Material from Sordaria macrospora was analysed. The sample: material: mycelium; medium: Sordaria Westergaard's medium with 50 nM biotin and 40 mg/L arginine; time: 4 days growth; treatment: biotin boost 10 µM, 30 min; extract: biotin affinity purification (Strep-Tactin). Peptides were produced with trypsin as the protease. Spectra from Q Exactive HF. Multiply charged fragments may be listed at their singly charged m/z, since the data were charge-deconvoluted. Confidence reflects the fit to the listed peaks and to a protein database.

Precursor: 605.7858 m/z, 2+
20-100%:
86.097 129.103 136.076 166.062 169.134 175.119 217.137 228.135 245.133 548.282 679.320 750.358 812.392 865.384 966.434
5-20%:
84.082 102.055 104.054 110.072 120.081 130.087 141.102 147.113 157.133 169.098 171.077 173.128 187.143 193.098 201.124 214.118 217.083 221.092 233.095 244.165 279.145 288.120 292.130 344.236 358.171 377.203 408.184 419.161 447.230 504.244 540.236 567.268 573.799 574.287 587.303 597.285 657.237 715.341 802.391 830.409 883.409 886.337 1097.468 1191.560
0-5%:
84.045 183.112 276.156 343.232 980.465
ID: IMTDAMTGQSR (highly likely, 90%)
Modifications: none | Chemical formula: C47H83N15O18S2 | Bond coverage: 8 of 10 | Protein match: RRM domain-containing protein (SMACR_01453, A0A8S8ZVD5) | Position in protein: 168-178
Explained peaks:
| m/z | ion |
|---|---|
| 175.119 | y1 |
| 447.230 | y4 |
| 548.282 | y5 |
| 679.320 | y6 |
| 750.358 | y7 |
| 865.384 | y8 |
| 966.434 | y9 |
| 1097.468 | y10 |
| 245.133 | b2 |
| 540.236 | y10-H2O^2 |
| 217.137 | a2 |
| 288.120 | internal TDA |
| 419.161 | internal MTDA |
| 84.045 | imm(Q-NH3) |
| 86.097 | imm(L/I) |
| 104.054 | imm(M) |